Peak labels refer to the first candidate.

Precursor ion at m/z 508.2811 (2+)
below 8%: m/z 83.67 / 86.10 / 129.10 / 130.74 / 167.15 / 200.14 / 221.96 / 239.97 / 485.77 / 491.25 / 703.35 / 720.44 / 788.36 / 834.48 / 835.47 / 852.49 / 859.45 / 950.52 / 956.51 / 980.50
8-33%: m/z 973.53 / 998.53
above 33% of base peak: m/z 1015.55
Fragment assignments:
703.35 y6+
720.44 b6+
834.48 b7+
859.45 y7+
1015.55 precursor+
Top hit: RRGPPRNY [probable, 90%]
Chemical formula: C43H70N18O11; Calculated monoisotopic mass: 1014.5471 Da; Precursor mass error: +0.5 ppm; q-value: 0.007

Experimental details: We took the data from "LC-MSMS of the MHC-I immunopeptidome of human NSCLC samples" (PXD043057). The sample originates from Homo sapiens. The workflow contained no protease digestion step. What were the spectra measured on? orbitrap.